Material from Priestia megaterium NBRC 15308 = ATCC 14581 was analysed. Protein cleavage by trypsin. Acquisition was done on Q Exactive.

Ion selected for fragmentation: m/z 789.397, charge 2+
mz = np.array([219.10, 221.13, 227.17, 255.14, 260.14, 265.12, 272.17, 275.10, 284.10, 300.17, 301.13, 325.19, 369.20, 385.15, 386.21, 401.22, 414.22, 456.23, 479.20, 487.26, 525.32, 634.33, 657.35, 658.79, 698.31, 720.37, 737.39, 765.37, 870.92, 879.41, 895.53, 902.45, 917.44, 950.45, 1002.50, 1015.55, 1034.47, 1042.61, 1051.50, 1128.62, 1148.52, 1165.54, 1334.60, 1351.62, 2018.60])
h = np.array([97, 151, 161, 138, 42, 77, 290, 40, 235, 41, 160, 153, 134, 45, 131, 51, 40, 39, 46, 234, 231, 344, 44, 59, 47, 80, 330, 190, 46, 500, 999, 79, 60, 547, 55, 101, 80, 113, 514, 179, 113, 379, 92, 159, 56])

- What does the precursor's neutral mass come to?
  1576.779 Da; that is (m/z − 1.00728) times 2.

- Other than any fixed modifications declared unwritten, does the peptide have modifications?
  No modification to report.

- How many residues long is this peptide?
  A total of 13 residues.

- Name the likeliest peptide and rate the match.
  {"LLWNTANMFTNPR": "99%"}

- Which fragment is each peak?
  227.17 [b2] | 255.14 [y2-NH3] | 272.17 [y2] | 300.17 [int LW] | 301.13 [int WN] | 386.21 [y3] | 487.26 [y4] | 634.33 [y5] | 765.37 [y6] | 879.41 [y7] | 950.45 [y8] | 1034.47 [y9-NH3] | 1051.50 [y9] | 1148.52 [y10-NH3] | 1165.54 [y10] | 1334.60 [y11-NH3] | 1351.62 [y11]

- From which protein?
  Xylose isomerase (xylA, A0A0B6AU76), residues 143 to 155.

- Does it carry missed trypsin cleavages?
  None present.